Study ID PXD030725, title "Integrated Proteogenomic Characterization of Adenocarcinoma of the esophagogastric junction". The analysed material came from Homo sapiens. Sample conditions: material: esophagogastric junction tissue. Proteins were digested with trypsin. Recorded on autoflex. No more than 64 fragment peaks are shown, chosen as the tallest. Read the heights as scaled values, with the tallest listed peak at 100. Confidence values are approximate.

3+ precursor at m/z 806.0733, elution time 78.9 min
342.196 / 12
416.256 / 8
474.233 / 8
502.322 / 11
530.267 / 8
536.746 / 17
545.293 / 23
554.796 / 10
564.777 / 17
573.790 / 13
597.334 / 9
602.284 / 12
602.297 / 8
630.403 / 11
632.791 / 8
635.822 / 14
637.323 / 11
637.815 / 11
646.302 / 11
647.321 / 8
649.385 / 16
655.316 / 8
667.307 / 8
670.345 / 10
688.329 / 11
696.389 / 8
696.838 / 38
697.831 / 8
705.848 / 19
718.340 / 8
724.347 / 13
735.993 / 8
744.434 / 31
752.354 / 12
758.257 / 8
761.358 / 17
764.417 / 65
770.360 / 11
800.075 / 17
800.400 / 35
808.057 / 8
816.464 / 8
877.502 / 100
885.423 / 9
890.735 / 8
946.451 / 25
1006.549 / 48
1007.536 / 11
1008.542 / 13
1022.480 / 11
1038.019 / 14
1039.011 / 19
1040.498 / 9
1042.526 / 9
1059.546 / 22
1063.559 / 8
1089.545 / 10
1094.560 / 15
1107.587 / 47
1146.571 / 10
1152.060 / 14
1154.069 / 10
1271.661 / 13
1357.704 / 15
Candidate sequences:
#1 IDIMEKDTISYTELDFELIK [0.99]
Mods: none; Elemental formula: C109H174N22O37S; Calculated mass: 2415.2131 Da; Precursor mass error: -6.2 ppm; Matched intensity: 65%; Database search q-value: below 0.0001; From protein: Olfactomedin-4 (OLFM4, Q6UX06); Residues: 141-160; Species: Homo sapiens; Precursor neutral mass: 2415.198 Da
Identified fragments:
  342.196 b3
  502.322 y4
  530.267 b9^2+
  545.293 y9-H2O^2+
  564.777 b10-H2O^2+
  573.790 b10^2+
  602.284 b5
  635.822 y10^2+
  649.385 y5
  655.316 b11^2+
  670.345 y11-H2O^2+
  696.838 b12-H2O^2+
  705.848 b12^2+
  761.358 b13-H2O^2+
  764.417 y6
  770.360 b13^2+
  800.075 precursor-H2O^3+
  800.400 precursor-NH3^3+
  877.502 y7
  946.451 b8
  1006.549 y8
  1022.480 b17^2+
  1038.019 y17^2+
  1042.526 b9-NH3
  1059.546 b9
  1094.560 y18^2+
  1107.587 y9
  1146.571 b10
  1152.060 y19^2+
  1357.704 y11